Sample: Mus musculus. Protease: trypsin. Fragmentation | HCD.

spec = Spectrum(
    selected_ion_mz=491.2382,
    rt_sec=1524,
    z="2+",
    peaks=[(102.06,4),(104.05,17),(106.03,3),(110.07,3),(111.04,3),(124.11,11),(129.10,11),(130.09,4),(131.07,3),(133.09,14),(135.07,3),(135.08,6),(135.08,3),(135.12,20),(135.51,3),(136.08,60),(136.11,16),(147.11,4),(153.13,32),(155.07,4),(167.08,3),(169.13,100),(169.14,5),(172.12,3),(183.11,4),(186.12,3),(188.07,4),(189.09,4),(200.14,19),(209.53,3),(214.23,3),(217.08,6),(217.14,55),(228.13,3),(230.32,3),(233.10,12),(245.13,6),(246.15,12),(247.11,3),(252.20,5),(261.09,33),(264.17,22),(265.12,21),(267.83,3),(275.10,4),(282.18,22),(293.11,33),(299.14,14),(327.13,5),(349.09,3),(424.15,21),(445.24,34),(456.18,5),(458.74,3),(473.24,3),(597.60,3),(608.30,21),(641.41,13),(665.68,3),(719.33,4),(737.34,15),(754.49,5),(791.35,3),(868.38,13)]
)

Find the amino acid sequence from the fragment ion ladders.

Precursor (2+) at m/z 491.2382: neutral mass 980.462 Da.

Start at 19.018 (water plus a proton) and follow the y series from the C-terminus:
y1 153.13: +134.11 = K(+6.02)
y2 282.18: +129.05 = E
y3 445.24: +163.06 = Y
y4 608.30: +163.06 = Y
y5 737.34: +129.04 = E
y6 868.38: +131.04 = M
What is left from the last y ion to MH+: 113.09 = L/I

It matches IMEYYEK[Label:13C(6)], which is 980.462 Da by calculation. The ladders do not distinguish L from I.

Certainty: high
Fragment assignments:
ion	m/z
immonium E	102.06
immonium M	104.05
y1-H2O	135.12
immonium Y	136.08
y1-NH3	136.11
y1	153.13
a2	217.14
int(ME-CO)	233.10
b2	245.13
int(ME)	261.09
y2-H2O	264.17
int(EY-CO)	265.12
int(EY-H2O)	275.10
y2	282.18
int(EY)	293.11
int(YY-CO)	299.14
int(YY)	327.13
int(MEY)	424.15
y3	445.24
int(EYY)	456.18
y4	608.30
y5-H2O	719.33
y5	737.34
y6	868.38